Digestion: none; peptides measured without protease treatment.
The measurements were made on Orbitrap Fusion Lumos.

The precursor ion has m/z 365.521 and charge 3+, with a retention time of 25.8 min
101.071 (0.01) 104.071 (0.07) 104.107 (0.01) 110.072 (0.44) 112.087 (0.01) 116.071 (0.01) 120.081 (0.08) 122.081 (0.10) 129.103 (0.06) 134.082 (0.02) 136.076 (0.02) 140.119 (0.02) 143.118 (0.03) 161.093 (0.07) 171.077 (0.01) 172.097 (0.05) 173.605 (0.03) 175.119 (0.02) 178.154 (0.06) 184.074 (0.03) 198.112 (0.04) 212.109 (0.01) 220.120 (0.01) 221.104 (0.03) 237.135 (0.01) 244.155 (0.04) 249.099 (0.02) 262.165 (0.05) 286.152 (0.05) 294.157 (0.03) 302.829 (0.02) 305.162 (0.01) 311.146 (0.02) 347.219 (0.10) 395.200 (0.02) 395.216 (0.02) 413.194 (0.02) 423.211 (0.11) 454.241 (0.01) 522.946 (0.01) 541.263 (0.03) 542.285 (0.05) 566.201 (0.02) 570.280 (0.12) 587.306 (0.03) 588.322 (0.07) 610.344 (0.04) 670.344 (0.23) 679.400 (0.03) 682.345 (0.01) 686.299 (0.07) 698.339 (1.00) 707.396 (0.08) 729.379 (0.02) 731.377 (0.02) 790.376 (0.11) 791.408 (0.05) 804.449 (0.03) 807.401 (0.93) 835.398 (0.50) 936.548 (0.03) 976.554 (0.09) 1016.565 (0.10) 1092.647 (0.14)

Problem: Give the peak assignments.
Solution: y2 at 161.093, b2 at 286.152, b3 at 423.211, b3²⁺ at 212.109, b4 at 570.280, b5 at 698.339, b6 at 835.398, a3 at 395.216, a4 at 542.285, a5 at 670.344, a6 at 807.401, internal HV at 237.135, internal HFQ at 413.194, Q immonium at 101.071, H immonium at 110.072, R-NH3 immonium at 112.087, F immonium at 120.081

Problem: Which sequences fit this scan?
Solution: REHFQHVAA
ID confidence: secure, 99%

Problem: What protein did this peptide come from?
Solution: Activity-dependent neuroprotector homeobox protein (ADNP, Q9H2P0), residues 186 to 194.

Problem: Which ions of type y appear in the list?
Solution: y2.

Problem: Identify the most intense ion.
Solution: That's b5 at m/z 698.339, in other words the first 5 residues (REHFQ), charge 1+.

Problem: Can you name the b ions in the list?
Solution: b2, b3, b4, b5 and b6.